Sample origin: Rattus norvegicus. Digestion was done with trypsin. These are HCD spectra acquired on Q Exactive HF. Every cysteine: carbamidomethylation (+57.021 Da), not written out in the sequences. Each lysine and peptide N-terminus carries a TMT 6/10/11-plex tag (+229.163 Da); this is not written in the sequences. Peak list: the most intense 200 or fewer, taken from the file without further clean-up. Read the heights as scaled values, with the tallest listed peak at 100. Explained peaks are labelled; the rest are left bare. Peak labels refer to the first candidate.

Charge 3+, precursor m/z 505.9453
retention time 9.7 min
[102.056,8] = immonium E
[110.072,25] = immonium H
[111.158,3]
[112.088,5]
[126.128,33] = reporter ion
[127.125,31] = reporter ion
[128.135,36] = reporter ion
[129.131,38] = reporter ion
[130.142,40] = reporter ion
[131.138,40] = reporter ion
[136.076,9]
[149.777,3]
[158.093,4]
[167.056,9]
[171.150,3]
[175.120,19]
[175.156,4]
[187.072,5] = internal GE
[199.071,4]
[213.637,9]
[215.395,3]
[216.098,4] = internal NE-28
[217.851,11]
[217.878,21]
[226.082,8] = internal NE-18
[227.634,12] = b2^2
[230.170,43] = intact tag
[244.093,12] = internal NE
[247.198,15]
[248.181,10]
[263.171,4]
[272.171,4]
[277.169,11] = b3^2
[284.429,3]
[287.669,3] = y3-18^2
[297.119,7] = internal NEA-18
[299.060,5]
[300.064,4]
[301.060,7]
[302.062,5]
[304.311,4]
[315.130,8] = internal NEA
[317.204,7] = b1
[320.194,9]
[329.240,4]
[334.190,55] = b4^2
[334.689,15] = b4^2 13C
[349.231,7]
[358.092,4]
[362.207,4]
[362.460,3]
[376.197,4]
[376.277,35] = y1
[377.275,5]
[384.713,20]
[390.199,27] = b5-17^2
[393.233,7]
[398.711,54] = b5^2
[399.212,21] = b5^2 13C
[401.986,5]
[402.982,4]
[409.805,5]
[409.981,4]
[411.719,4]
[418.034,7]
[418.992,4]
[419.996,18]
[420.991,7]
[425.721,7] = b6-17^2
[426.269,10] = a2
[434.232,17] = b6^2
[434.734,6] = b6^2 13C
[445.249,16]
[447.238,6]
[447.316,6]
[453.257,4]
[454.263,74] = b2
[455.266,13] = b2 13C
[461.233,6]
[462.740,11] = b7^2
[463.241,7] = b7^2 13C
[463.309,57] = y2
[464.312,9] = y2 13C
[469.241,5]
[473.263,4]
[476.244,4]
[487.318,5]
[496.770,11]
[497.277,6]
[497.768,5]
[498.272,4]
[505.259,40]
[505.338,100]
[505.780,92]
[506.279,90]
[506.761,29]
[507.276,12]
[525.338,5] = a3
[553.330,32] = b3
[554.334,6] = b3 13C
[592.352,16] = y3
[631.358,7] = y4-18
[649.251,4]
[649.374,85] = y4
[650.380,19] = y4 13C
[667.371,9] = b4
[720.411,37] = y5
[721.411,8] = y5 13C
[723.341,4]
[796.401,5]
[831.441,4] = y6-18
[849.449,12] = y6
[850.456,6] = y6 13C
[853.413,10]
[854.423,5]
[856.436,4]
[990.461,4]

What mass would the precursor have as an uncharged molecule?
1514.814 Da, the result of (m/z minus 1.00728) times 3.

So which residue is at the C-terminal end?
Lysine, symbol K.

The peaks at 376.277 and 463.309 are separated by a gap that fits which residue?
Subtraction gives 87.032, which matches the residue mass of serine (S) (87.032).

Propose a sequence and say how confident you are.
SHVNEAGESK 99%

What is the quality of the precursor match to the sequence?
Using the theoretical m/z of 505.9438, one obtains an error of +3.0 ppm.